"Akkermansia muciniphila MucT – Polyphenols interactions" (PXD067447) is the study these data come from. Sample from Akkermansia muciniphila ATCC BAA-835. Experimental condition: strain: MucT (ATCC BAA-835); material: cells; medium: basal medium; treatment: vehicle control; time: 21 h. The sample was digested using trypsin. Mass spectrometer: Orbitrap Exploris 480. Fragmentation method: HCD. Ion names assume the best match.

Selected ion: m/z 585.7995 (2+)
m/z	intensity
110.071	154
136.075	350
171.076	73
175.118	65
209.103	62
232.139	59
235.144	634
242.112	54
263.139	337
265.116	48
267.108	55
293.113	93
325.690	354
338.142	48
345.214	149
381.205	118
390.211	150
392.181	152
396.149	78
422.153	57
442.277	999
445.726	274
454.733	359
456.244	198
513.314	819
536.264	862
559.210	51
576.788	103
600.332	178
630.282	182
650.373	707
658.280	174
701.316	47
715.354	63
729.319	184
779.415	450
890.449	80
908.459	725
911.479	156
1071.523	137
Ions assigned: y1+ at 175.118; y2+ at 232.139; y4+ at 442.277; y5+ at 513.314; y6+ at 650.373; y6++ at 325.690; y7+ at 779.415; y7++ at 390.211; y8+ at 908.459; y8++ at 454.733; y9+ at 1071.523; y9++ at 536.264; b2+ at 263.139; b3+ at 392.181; b5+ at 658.280; b6+ at 729.319; y7-H2O++ at 381.205; y8-H2O+ at 890.449; y8-H2O++ at 445.726; a2+ at 235.144; parent-H2O++ at 576.788; internal HA at 209.103; internal YE-CO at 265.116; internal EH at 267.108; internal YE at 293.113; internal EEH at 396.149; internal YEE at 422.153; internal YEEH at 559.210; imm(H) at 110.071; imm(Y) at 136.075
Suggested sequence: VYEEHAPLGR
Estimated confidence: very strong
Lower-ranked matches: none in contention
Calculated monoisotopic mass: 1169.5829 Da
Bonds covered: 8 of 9
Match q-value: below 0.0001
Species: Akkermansia muciniphila
Residues the ladder does not order: P7-L8